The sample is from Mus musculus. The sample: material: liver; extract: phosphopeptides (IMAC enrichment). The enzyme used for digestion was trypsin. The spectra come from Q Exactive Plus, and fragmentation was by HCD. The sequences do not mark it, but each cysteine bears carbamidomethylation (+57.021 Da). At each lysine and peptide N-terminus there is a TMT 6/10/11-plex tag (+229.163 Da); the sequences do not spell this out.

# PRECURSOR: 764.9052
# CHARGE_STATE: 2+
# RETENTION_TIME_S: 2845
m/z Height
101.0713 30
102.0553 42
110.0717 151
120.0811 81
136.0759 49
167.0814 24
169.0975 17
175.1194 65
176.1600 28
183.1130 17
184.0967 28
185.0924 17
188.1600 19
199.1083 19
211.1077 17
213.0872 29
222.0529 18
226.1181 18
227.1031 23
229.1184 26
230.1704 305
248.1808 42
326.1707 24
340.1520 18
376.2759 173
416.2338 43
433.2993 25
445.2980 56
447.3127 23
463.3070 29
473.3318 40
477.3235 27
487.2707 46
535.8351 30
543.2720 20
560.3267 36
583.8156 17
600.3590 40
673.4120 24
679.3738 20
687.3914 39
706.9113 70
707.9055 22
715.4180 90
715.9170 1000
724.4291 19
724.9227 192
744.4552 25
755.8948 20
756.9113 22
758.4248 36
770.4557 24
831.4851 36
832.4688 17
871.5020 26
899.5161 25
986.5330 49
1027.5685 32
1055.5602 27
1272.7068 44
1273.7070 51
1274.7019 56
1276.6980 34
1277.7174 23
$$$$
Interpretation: GEALSALDS(ph)K
Estimated confidence: 0.99
PTMs: phosphorylation on S9
Calculated mass: 1527.7951 Da
Explained intensity: 55%
Bonds covered: 8 of 9
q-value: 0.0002
From protein: Vesicle-trafficking protein SEC22b (Sec22b, O08547)
Location: 160-169
Species: Mus musculus
Observed mass: 1527.796 Da
Order not fixed by the main ion series: G1-E2
Fragment matches: 715.9170 = precursor-H3PO4 2+, 230.1704 = whole tag, 376.2759 = y1, 445.2980 = y2-H3PO4, 986.5330 = b8, 487.2707 = b3, 416.2338 = b2, 102.0553 = imm E, 600.3590 = b4, 687.3914 = b5, 831.4851 = y6-H3PO4, 560.3267 = y3-H3PO4, 758.4248 = b6, 1055.5602 = b9-H3PO4, 229.1184 = int(LD), 871.5020 = b7, 673.4120 = y4-H3PO4, 755.8948 = precursor-H2O 2+, 543.2720 = y2